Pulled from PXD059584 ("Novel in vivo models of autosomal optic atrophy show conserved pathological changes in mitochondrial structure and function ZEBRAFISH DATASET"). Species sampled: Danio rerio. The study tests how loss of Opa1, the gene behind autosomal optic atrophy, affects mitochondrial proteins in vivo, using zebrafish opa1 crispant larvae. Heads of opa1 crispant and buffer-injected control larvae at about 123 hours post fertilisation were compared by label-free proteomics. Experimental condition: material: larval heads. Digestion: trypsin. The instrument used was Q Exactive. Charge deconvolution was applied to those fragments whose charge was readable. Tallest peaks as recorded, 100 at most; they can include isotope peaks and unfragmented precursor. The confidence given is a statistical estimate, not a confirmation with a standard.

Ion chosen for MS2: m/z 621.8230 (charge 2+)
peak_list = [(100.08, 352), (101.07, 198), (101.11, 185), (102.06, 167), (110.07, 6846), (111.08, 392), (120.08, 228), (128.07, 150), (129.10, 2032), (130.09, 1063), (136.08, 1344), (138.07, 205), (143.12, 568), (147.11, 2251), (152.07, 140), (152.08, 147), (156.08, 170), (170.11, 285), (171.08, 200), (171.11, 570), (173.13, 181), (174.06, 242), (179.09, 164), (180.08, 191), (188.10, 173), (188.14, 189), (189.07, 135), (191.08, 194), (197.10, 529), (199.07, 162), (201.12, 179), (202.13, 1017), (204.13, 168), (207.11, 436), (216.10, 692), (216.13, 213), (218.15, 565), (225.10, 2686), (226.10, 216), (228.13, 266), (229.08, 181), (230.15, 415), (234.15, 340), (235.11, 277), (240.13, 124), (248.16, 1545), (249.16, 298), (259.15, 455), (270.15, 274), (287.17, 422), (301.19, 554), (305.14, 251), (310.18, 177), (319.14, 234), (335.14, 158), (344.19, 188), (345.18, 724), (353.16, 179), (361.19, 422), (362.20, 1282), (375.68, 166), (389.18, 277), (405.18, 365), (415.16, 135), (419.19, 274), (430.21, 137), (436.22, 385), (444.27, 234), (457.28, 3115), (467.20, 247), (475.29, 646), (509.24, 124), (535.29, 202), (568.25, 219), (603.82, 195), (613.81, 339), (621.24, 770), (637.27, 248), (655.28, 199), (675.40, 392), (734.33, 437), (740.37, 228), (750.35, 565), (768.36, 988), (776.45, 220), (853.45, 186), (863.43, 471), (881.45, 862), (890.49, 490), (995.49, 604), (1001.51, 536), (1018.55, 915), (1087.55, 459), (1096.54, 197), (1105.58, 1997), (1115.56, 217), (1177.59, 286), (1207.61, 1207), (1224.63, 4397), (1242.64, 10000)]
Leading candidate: HSQNTSLINTK
Probability correct: 50%
Next best: HSQNTSLLNTK (50%)
The I/L forms fit the peaks equally well.
Measured neutral mass: 1241.631 Da
Ion assignments for the leading candidate: 1242.64 prec, 110.07 immonium H, 457.28 y4-H2O, 225.10 b2, 147.11 y1, 129.10 y1-H2O, 1105.58 y10, 248.16 y2, 362.20 y3, 130.09 y1-NH3, 768.36 b7, 1018.55 y9, 881.45 b8, 345.18 y3-NH3, 216.10 internal-SQ, 475.29 y4, 995.49 b9, 750.35 b7-H2O, 1001.51 y9-NH3, 197.10 a2, 890.49 y8, 863.43 b8-H2O, 230.15 y2-H2O, 111.08 immonium H M+1, 675.40 y6, 249.16 y2 M+1, 228.13 internal-IN, 637.27 b6-H2O, 467.20 b4, 319.14 b6-H2O++, 740.37 a7, 776.45 y7, 568.25 b5, 226.10 b2 M+1, 655.28 b6, 101.07 immonium Q, 1096.54 b10, 344.19 y3-H2O, 853.45 a8, 101.11 immonium K, 173.13 internal-SL-CO, 353.16 b3, 201.12 internal-SL, 188.10 internal-SQ-CO, 375.68 b7-H2O++, 335.14 b3-H2O